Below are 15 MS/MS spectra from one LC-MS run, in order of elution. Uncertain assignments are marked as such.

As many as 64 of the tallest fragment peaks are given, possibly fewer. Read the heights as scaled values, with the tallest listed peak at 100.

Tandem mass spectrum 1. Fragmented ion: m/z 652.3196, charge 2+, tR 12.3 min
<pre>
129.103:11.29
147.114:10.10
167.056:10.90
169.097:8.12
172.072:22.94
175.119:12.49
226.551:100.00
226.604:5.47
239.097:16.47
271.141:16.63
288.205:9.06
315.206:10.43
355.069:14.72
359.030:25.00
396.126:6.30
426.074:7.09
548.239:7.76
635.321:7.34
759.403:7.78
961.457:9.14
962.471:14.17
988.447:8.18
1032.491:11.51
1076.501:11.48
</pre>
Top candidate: GNVASDSKNDPAK isolated at M+1
Conf.: 99%
Elemental formula: C52H87N17O22
Fragment assignments: 147.11 is y1; 315.21 is y3; 759.40 is y7; 961.46 is y9; 1032.49 is y10; 172.07 is b2; 271.14 is b3; 988.45 is b10; 129.10 is y1-H2O

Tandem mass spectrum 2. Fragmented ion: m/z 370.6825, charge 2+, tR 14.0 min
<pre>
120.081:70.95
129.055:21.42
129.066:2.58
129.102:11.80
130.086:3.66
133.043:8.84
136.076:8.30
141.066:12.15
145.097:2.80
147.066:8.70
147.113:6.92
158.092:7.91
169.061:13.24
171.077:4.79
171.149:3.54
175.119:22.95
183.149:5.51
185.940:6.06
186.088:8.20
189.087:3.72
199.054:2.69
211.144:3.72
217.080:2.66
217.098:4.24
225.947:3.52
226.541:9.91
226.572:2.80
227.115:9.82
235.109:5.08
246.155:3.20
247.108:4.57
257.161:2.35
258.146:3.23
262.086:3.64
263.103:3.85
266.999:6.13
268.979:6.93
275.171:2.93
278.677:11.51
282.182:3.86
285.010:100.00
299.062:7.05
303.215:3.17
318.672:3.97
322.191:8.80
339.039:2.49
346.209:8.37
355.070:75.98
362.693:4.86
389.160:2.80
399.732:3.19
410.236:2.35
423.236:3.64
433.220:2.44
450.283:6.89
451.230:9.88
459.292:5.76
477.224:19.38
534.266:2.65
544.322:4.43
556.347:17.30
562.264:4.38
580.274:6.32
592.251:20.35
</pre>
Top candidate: no peptide assigned

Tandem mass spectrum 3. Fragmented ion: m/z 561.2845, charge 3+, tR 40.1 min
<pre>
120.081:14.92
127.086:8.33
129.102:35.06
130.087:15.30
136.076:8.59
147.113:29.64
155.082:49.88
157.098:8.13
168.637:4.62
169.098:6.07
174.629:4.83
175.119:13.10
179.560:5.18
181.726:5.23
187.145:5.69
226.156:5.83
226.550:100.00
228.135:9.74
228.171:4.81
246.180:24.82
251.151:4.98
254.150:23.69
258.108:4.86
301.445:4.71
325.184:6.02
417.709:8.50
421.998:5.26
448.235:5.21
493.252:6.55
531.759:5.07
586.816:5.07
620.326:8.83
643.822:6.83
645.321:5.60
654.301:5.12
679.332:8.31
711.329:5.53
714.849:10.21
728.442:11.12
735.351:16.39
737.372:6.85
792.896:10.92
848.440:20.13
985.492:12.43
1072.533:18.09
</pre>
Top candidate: PGVAADVSHIDSASEVK
Conf.: 99%
Elemental formula: C71H116N20O27
Fragment assignments: 147.11 is y1; 246.18 is y2; 620.33 is y6; 735.35 is y7; 848.44 is y8; 985.49 is y9; 493.25 is y9(2+); 1072.53 is y10; 643.82 is y12(2+); 679.33 is y13(2+); 714.85 is y14(2+); 792.90 is y16(2+); 155.08 is b2; 254.15 is b3; 325.18 is b4; 417.71 is b9(2+); 531.76 is b11(2+); 129.10 is y1-H2O; 130.09 is y1-NH3; 228.17 is y2-H2O; 127.09 is a2; 226.16 is a3; 157.10 is GV internal; 228.14 is GVA internal; 251.15 is HI internal; 258.11 is AAD internal

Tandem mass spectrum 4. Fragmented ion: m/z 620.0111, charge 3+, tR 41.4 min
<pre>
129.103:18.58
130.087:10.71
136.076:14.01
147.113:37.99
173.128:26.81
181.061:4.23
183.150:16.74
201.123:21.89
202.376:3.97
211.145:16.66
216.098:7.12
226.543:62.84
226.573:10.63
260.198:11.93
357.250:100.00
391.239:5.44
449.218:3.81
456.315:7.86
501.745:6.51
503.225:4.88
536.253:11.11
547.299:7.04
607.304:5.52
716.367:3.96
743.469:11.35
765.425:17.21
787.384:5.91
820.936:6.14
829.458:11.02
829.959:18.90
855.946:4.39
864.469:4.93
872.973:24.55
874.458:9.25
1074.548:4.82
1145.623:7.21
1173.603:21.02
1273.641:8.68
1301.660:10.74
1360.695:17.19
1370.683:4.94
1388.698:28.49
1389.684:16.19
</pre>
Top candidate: ISQGARPNYQSSLVPLK
Conf.: 99%
Elemental formula: C82H136N24O25
Fragment assignments: 147.11 is y1; 260.20 is y2; 357.25 is y3; 456.32 is y4; 743.47 is y7; 765.43 is y14(2+); 829.46 is y15(2+); 872.97 is y16(2+); 201.12 is b2; 129.10 is y1-H2O; 130.09 is y1-NH3; 820.94 is y15-NH3(2+); 864.47 is y16-NH3(2+); 173.13 is a2; 183.15 is PL-CO internal; 211.15 is PL internal; 216.10 is SQ internal; 503.23 is PNYQ internal; 136.08 is imm Y; 829.96 is y15(2+) M+1

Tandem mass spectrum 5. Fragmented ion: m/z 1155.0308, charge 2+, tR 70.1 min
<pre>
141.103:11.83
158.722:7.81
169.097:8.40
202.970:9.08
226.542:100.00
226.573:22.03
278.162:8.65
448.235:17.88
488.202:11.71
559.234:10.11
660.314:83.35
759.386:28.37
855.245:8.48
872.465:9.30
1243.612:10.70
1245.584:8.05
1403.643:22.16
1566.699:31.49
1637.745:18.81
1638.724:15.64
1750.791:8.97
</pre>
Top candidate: APSTSDLAYC[+57.0215]NEQIVPDC[+57.0215]LR
Conf.: 99%
Elemental formula: C96H153N27O35S2
Fragment assignments: 448.24 is y3; 660.31 is y5; 759.39 is y6; 872.47 is y7; 1243.61 is y10; 1403.64 is y11; 1566.70 is y12; 1637.75 is y13; 169.10 is b2; 559.23 is b6; 141.10 is a2; 488.20 is PSTSD internal

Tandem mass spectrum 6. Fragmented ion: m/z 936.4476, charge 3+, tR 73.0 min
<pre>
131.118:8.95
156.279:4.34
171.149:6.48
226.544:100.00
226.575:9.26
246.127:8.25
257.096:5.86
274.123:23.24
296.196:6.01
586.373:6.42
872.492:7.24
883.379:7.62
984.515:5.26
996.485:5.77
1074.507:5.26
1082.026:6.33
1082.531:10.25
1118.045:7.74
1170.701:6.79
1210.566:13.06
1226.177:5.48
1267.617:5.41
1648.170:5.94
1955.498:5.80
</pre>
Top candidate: LC[+57.0215]LADAGDGIEDANFDEKTANANILR isolated at M+1
Conf.: 55%
Fragment assignments: 586.37 is y5; 872.49 is y8; 1082.03 is y20(2+); 1210.57 is y23(2+); 274.12 is b2; 246.13 is a2; 1082.53 is y20(2+) M+1

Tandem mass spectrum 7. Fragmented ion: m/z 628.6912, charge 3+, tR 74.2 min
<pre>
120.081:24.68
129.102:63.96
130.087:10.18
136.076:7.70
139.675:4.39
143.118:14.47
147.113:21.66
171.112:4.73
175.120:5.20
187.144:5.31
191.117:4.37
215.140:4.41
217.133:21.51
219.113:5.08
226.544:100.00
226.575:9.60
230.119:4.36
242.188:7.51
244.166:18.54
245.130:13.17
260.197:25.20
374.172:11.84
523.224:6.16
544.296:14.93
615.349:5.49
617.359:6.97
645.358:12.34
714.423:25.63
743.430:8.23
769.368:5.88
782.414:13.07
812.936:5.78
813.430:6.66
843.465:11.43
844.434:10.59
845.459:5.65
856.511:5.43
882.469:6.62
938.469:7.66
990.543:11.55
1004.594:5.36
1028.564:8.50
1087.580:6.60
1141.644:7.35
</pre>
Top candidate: KLTTDLAIFVHNVGDLK
Conf.: 90%
Elemental formula: C86H142N22O25
Fragment assignments: 147.11 is y1; 260.20 is y2; 645.36 is y6; 782.41 is y7; 1028.56 is y9; 1141.64 is y10; 242.19 is b2; 743.43 is b7; 856.51 is b8; 812.94 is b15(2+); 129.10 is y1-H2O; 130.09 is y1-NH3; 813.43 is y15-NH3(2+); 120.08 is imm F

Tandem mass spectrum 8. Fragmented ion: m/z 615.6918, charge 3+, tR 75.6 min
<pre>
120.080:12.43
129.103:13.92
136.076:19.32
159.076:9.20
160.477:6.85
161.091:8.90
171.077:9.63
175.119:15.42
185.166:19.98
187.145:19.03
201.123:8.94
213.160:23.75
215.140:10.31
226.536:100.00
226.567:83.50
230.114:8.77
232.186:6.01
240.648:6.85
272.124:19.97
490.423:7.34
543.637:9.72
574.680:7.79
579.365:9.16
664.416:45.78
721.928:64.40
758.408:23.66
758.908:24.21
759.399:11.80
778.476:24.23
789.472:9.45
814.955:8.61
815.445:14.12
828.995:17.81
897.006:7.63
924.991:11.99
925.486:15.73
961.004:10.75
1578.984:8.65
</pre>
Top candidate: STTLN[+0.9840]GIVIRPALLYGR
Conf.: 90%
Elemental formula: C83H141N23O24
Fragment assignments: 175.12 is y1; 789.47 is y7; 579.37 is y10(2+); 664.42 is y12(2+); 721.93 is y13(2+); 778.48 is y14(2+); 829.00 is y15(2+); 171.08 is b2-H2O; 272.12 is b3-H2O; 161.09 is a2; 136.08 is imm Y

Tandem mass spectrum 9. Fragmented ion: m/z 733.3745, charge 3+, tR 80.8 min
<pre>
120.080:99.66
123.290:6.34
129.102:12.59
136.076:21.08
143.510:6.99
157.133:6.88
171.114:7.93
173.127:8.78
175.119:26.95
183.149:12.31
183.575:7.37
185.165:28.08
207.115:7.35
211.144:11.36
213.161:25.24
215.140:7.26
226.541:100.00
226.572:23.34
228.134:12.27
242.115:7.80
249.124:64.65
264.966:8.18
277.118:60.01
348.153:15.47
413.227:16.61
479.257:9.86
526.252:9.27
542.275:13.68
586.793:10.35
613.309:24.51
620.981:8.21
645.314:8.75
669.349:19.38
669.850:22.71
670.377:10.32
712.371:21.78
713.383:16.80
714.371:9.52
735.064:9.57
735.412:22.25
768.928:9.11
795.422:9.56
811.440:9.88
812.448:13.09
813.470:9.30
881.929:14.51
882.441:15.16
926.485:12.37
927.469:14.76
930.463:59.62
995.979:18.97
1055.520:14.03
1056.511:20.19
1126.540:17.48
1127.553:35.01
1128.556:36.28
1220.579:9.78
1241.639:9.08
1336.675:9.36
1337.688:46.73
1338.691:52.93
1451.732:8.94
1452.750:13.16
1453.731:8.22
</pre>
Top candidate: SLTLDTDLTQHLWDFVHR isolated at M+1
Conf.: 30%
Competing matches: GIALEEVELEEADNRQRAR, 5%
Fragment assignments for the first candidate: 175.12 is y1; 613.31 is b11(2+); 1338.69 is b12; 669.85 is b12(2+); 173.13 is a2; 120.08 is imm F

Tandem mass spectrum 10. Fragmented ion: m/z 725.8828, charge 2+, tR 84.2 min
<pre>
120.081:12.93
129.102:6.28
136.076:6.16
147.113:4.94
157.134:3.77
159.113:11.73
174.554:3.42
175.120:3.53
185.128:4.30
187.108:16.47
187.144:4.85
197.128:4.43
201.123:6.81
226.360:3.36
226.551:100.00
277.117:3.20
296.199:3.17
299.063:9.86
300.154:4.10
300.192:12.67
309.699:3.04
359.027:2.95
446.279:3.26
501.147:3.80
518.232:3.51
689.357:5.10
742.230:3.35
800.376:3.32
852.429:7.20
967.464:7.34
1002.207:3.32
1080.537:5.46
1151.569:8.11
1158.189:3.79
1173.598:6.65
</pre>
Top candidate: SVLAIDYGADWIK
Conf.: 99%
Elemental formula: C68H103N15O20
Fragment assignments: 147.11 is y1; 446.28 is y3; 689.36 is y6; 852.43 is y7; 967.46 is y8; 1080.54 is y9; 1151.57 is y10; 187.11 is b2; 300.19 is b3; 129.10 is y1-H2O; 159.11 is a2; 300.15 is AID internal; 136.08 is imm Y

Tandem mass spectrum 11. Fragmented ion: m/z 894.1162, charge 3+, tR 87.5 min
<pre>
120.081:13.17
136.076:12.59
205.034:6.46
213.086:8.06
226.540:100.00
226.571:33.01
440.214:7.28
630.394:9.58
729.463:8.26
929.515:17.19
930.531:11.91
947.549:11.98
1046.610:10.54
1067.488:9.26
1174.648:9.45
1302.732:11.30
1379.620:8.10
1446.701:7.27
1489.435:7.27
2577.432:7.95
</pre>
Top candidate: FSDAFKQENPDVQQVW[+31.9898]VQTLLR
Conf.: 40%
Fragment assignments: 630.39 is y5; 729.46 is y6; 947.55 is y7; 1046.61 is y8; 1174.65 is y9; 1302.73 is y10; 1067.49 is b9; 929.52 is y7-H2O; 120.08 is imm F

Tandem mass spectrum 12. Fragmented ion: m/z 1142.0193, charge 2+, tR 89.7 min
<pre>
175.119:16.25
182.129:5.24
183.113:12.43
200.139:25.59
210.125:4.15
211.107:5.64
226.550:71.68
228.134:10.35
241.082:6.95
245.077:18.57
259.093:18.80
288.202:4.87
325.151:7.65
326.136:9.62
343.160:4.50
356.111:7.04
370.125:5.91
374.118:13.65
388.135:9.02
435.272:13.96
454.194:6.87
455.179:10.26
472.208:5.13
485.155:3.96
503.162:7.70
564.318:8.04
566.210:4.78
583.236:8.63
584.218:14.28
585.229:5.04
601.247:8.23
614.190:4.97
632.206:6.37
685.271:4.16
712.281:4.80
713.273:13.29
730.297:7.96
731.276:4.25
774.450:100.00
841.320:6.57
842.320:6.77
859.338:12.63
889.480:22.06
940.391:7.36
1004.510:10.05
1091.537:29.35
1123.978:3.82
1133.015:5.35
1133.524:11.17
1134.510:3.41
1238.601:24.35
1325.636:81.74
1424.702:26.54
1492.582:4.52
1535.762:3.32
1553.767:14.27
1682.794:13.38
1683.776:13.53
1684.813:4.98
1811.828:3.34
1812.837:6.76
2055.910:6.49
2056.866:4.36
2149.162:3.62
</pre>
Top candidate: QVDEEEEVSFSDDPIEFIR
Conf.: 75%
Fragment assignments: 175.12 is y1; 288.20 is y2; 435.27 is y3; 564.32 is y4; 774.45 is y6; 889.48 is y7; 1004.51 is y8; 1091.54 is y9; 1238.60 is y10; 1325.64 is y11; 1424.70 is y12; 1553.77 is y13; 1682.79 is y14; 1811.83 is y15; 2055.91 is y17; 228.13 is b2; 343.16 is b3; 472.21 is b4; 601.25 is b5; 730.30 is b6; 859.34 is b7; 1535.76 is y13-H2O; 210.13 is b2-H2O; 211.11 is b2-NH3; 325.15 is b3-H2O; 326.14 is b3-NH3; 454.19 is b4-H2O; 455.18 is b4-NH3; 583.24 is b5-H2O; 584.22 is b5-NH3; 712.28 is b6-H2O; 713.27 is b6-NH3; 841.32 is b7-H2O; 842.32 is b7-NH3; 940.39 is b8-H2O; 1492.58 is b13-NH3; 200.14 is a2; 1133.02 is prec-H2O(2+); 1133.52 is prec-NH3(2+); 241.08 is EE-H2O internal; 245.08 is DE internal; 259.09 is EE internal; 356.11 is DEE-H2O internal; 370.13 is EEE-H2O internal; 374.12 is DEE internal; 388.14 is EEE internal; 503.16 is DEEE internal; 1812.84 is y15 M+1

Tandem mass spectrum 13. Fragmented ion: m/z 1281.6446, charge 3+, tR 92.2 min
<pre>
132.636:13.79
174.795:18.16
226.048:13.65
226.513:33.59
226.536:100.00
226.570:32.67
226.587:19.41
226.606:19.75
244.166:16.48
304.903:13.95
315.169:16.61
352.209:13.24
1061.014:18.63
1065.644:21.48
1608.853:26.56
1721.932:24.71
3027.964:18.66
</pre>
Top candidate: IVVATGGRPTIPSDDEIPGASLGINSDGFFDLEEQPK isolated at M+1
Conf.: 60%
Fragment assignments: 244.17 is y2; 1061.01 is y20(2+); 1065.64 is b11; 1608.85 is b16; 1721.93 is b17; 315.17 is INS internal

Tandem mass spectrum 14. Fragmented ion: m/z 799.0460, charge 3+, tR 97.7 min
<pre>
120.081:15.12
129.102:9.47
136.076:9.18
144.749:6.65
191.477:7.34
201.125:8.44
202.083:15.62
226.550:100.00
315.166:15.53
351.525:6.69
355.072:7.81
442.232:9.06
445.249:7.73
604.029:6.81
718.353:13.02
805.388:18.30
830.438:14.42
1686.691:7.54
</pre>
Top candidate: SNIWFIDNIVEEESGTDVGNR isolated at M+1
Conf.: 90%
Elemental formula: C103H156N28O38
Fragment assignments: 445.25 is y4; 718.35 is y7; 805.39 is y8; 202.08 is b2; 315.17 is b3; 442.23 is DNIV internal; 120.08 is imm F

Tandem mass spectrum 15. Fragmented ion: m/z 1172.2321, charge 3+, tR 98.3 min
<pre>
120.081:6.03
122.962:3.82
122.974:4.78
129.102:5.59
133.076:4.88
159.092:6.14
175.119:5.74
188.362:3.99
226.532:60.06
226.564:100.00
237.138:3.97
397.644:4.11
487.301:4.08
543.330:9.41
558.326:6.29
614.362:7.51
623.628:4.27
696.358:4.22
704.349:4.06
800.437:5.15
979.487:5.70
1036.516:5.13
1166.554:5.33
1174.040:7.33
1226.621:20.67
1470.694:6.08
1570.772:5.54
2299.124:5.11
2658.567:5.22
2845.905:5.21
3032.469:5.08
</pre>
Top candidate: KASTVAPWLDMGATATEEANGWPDDVWAPSALR isolated at M+1
Conf.: 60%
Fragment assignments: 175.12 is y1; 543.33 is y5; 614.36 is y6; 800.44 is y7; 1226.62 is y11; 558.33 is b6; 159.09 is imm W

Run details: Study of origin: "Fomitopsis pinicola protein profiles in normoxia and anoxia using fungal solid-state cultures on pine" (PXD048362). The sample originates from Fomitopsis pinicola. Proteins run briefly into SDS-PAGE, excised as a single band, trypsin digested; peptides analysed by LC-MS/MS on an Orbitrap (Q-Exactive HF / Exploris 480). The protein sample was treated with trypsin for digestion. What were the spectra measured on? Orbitrap Exploris 480.